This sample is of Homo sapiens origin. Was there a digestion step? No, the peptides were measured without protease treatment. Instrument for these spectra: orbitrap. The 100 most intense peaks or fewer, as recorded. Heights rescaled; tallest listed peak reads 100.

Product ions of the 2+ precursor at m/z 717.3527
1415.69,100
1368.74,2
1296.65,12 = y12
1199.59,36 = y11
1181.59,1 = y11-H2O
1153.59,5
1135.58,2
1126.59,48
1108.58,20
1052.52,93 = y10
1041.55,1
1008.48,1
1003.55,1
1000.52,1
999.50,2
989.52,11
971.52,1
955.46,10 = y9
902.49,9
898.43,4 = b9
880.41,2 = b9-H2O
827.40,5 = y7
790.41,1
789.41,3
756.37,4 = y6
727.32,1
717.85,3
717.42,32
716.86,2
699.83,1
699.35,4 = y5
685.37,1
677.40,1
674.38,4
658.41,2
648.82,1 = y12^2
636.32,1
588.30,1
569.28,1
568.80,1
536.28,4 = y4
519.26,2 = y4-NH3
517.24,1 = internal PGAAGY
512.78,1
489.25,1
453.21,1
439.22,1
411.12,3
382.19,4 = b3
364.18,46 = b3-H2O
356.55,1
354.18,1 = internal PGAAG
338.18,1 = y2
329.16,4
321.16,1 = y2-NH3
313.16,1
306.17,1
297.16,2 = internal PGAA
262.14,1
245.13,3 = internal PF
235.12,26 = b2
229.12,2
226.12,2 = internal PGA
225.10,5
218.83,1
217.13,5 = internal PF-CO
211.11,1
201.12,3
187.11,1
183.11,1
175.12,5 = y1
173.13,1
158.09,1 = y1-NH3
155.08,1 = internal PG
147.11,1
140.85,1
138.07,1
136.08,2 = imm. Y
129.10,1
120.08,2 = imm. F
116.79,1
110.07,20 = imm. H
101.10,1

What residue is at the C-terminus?
Arginine, i.e. R.

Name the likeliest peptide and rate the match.
HPFPGAAGYPTYR, near certain

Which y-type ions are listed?
y1, y2, y4, y5, y6, y7, y9, y10, y11 and y12.

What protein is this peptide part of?
Kin of IRRE-like protein 1 (KIRREL1, Q96J84), residues 693 to 705.

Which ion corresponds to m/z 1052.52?
m/z 1052.52 is identified as y10, representing the last 10 residues (PGAAGYPTYR), charge 1+.

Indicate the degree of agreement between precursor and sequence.
The theoretical m/z is 717.3517, which gives an error of +1.4 ppm.